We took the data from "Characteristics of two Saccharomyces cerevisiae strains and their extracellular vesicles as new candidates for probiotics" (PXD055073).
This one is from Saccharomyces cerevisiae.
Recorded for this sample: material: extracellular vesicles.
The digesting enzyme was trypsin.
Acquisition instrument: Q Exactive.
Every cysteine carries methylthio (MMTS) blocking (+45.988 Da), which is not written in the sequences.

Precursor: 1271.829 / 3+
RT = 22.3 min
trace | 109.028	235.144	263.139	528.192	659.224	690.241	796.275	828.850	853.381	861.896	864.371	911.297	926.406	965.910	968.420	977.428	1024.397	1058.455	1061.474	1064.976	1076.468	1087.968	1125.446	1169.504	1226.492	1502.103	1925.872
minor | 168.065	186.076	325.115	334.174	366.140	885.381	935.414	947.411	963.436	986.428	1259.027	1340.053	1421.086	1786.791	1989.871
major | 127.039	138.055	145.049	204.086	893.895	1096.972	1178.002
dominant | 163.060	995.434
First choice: VYAIN[Glycan:HexNAc2Hex10]TTLDHSECM[Oxidation]K [0.90]
Modified residues: an N-glycan of composition HexNAc2Hex10 on N5 and oxidation on M14; Chemical formula: C150H245N21O86S3; Backbone bonds with an ion: 8 of 14; Taxon: Saccharomyces cerevisiae; Neutral mass: 3812.465 Da; Order not shown by the fragments: V1-Y2, I4-N5, S11-K15
Assigned peaks:
y5	659.224
y6	796.275
y7	911.297
y8	1024.397
y9	1125.446
y10	1226.492
b2	263.139
b3	334.174
a2	235.144
ox HexNAc fragment	138.055
ox HexNAc-2H2O	168.065
ox HexNAc-H2O	186.076
ox HexNAc	204.086
ox HexHexNAc	366.140
ox Hex2HexNAc	528.192
Y0^2+	893.895
Y1^2+	995.434
Y2^2+	1096.972
Y3^2+	1178.002
Y4^2+	1259.027
Y5^2+	1340.053
Y0	1786.791
Y1	1989.871